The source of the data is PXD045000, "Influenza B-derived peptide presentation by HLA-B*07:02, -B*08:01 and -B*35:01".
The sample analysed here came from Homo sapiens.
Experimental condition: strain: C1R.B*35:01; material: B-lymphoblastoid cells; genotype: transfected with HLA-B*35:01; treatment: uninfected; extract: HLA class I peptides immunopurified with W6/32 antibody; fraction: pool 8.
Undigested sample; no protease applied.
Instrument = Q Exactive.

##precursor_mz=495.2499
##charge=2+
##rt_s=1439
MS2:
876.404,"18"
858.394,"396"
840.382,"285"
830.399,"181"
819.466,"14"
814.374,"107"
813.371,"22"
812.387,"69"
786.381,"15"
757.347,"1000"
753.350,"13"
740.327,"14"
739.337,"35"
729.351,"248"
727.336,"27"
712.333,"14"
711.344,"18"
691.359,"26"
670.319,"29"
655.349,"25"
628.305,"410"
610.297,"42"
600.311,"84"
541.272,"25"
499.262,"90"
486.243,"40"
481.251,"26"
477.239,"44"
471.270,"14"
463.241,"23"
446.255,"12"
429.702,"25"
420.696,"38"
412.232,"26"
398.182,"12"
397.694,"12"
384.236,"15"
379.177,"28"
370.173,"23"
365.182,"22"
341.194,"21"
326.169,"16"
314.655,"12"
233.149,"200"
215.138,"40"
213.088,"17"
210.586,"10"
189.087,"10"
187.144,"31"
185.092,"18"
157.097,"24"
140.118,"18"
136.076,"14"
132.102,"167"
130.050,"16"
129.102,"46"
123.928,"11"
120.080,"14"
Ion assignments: b7 = 757.347; b6 = 628.305; b8 = 858.394; b8-18 = 840.382; a7 = 729.351; y2 = 233.149; a8 = 830.399; y1 = 132.102; b5 = 499.262; a6 = 600.311; b6-18 = 610.297; prec-18^2 = 486.243; y2-18 = 215.138; b8-18^2 = 420.696; b7-18 = 739.337; internal-PRASEE = 670.319; b7^2 = 379.177; b5-18 = 481.251; b4 = 412.232; internal-PRASE = 541.272; b8^2 = 429.702; a2 = 157.097; b7-18^2 = 370.173; b3 = 341.194; b2 = 185.092; a4 = 384.236; b7-17 = 740.327; a5 = 471.270; b6^2 = 314.655
Peptide call: SPRASEETL
P(correct): 99%
Chemical formula: C40H68N12O17
Monoisotopic mass: 988.4825 Da
Precursor mass error: +2.7 ppm
Matched intensity: 84%
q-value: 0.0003
Protein: Nucleolus and neural progenitor protein (NEPRO, Q6NW34)
Species: Homo sapiens
Observed mass: 988.485 Da
Stretches of unproven order: S1-P2